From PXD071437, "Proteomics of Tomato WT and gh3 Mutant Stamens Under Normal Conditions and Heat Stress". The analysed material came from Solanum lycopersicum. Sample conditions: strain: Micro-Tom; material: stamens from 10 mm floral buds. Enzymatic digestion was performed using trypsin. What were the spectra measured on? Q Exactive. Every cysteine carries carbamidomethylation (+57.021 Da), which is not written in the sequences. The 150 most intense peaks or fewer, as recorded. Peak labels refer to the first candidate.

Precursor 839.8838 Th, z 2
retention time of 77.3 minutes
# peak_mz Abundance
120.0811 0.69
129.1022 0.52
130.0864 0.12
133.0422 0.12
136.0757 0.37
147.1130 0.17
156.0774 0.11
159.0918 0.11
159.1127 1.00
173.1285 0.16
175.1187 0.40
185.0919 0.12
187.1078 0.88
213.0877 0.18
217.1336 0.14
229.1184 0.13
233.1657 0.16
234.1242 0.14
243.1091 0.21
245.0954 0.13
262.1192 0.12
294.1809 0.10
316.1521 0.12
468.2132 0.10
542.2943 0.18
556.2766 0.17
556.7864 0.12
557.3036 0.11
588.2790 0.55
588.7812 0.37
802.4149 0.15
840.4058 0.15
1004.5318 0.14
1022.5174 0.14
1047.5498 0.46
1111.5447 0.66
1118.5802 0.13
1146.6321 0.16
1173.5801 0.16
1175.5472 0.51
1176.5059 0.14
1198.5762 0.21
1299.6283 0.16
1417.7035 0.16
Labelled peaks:
* 147.1130 = y1
* 294.1809 = y2
* 542.2943 = y4
* 802.4149 = y6
* 1175.5472 = y9
* 588.2790 = y9++
* 187.1078 = b2
* 316.1521 = b3
* 129.1022 = y1-H2O
* 130.0864 = y1-NH3
* 1111.5447 = y9-CH4SO
* 556.2766 = y9-CH4SO++
* 1198.5762 = y10-CH4SO
* 1299.6283 = y11-CH4SO
* 159.1127 = a2
* 185.0919 = int SP
* 229.1184 = int VE
* 245.0954 = int PM[Oxidation]
* 120.0811 = Imm-F
* 588.7812 = y9++ 13C
Putative peptide: SVETSPM[Oxidation]ELM[Oxidation]TFFK (strong, 90%)
Modifications: oxidation on M7 and oxidation on M10; Formula: C74H115N15O25S2; Theoretical neutral mass: 1677.7630 Da; Precursor mass error: -5.9 ppm; Explained intensity: 62%; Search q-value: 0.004; Measured neutral mass: 1677.753 Da; Stretches of unproven order: S1-V2, T4-S5, P6-E8, L9-M10, T11-F12